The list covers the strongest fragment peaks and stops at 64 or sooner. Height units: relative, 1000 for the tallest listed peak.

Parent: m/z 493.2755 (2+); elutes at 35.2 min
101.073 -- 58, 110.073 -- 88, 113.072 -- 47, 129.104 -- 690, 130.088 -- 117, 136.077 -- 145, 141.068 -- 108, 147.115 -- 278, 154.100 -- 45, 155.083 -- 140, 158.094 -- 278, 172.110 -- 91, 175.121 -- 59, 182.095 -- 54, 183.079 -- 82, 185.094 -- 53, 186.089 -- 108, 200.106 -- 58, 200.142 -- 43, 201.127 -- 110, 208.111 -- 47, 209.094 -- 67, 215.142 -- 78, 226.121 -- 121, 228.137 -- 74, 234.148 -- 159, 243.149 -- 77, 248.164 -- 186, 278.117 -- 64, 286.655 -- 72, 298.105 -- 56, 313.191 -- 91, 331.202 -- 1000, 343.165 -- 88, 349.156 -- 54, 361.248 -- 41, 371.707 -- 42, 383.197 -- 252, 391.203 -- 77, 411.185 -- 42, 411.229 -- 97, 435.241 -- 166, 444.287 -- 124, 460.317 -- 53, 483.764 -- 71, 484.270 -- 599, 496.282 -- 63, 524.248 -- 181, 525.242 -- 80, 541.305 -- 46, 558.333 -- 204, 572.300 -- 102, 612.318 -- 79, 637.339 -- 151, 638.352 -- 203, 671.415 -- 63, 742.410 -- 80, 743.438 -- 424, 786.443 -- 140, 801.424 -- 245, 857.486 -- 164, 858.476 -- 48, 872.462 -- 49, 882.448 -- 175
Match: QADINIPSK, confident, 99%
Error: +12.6 ppm
Explained intensity: 53%
Bonds covered: 8 of 8
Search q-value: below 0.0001
Measured neutral mass: 984.536 Da
Assigned peaks:
147.115,y1 +K
234.148,y2 +S
331.202,y3 +P
444.287,y4 +I
558.333,y5 +N
671.415,y6 +I
786.443,y7 +D
857.486,y8 +A
200.106,b2 +QA
129.104,y1-H2O
130.088,y1-NH3
313.191,y3-H2O
541.305,y5-NH3
182.095,b2-H2O
183.079,b2-NH3
298.105,b3-NH3
524.248,b5-H2O
525.242,b5-NH3
637.339,b6-H2O
101.073,a1
172.110,a2
484.270,parent-H2O++
185.094,internal PS
200.142,internal IN-CO
228.137,internal IN
343.165,internal DIN

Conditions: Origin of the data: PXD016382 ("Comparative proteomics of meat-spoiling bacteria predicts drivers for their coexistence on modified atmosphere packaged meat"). The sample: material: bacterial cells; medium: meat simulation medium; time: exponential growth phase. Digestion was done with trypsin. The mass spectrometer used was Q Exactive HF-X, with HCD as the fragmentation method.